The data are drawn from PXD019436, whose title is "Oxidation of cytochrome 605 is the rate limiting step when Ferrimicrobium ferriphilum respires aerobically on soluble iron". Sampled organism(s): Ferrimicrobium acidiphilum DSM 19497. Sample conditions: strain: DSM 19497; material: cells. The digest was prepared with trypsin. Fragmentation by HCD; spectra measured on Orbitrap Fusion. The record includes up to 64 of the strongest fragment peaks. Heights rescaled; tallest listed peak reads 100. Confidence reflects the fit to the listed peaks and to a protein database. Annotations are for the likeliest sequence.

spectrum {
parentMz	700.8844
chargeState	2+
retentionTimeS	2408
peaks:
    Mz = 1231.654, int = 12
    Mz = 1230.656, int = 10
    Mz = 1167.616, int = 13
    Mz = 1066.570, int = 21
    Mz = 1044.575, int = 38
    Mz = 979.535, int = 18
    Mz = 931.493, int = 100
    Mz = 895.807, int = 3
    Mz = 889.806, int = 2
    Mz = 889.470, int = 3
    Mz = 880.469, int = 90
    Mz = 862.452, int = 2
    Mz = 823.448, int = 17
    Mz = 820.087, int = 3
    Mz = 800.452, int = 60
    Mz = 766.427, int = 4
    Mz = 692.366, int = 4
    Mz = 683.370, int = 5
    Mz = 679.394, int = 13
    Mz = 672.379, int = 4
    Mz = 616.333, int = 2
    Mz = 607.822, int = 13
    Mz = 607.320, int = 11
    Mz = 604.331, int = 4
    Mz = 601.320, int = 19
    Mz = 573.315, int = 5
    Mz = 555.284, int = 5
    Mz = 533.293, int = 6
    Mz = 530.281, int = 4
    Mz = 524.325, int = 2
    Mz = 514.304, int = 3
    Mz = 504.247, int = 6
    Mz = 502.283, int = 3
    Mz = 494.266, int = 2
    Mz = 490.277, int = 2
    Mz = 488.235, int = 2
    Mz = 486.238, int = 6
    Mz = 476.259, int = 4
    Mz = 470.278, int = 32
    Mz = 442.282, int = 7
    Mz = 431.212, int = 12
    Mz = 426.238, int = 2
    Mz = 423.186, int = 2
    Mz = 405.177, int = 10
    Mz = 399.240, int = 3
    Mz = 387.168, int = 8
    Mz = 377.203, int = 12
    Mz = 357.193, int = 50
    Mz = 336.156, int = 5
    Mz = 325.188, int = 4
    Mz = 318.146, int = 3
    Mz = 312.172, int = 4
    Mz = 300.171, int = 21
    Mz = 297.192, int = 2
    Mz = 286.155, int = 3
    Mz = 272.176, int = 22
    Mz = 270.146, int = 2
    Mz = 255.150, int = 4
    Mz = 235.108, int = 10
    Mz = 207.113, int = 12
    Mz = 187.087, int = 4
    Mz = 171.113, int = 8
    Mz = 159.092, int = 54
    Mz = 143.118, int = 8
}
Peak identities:
y9	931.49
y8	800.45
Imm-W	159.09
b3	357.19
y10	1044.58
b4	470.28
internal WL-CO	272.18
internal WL	300.17
b5	601.32
y11-NH3²⁺ iso1	607.82
y11 iso1	1231.65
y3	377.20
internal WLM	431.21
y11-NH3²⁺	607.32
y11	1230.66
b2	171.11
a2	143.12
a4	442.28
y5	533.29
y7-H2O	683.37
internal VWLM	530.28
internal VPAG	325.19
precursor-NH3²⁺	692.37
y6	604.33
internal VWL	399.24
internal VW	286.16
internal PAGVT	426.24
Best match: AVWLMVPAGVTEK
Match probability: 99%
Modifications: none; Intensity explained: 64%; Bonds covered: 7 of 12; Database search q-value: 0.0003; Protein: 6-phosphogluconate dehydrogenase, NADP(+)-dependent, decarboxylating (gndA, A0A0D8FRN7); Residues: 62-74; Species: Ferrimicrobium acidiphilum
Apparently also in the isolation window: SFTSVGGSPFFIR (2+), giving b2 235.11, b3 336.16, b4 423.19, y5 679.39, y6 766.43, y7 823.45, y8 880.47, y9 979.54, y10 1066.57, y11 1167.62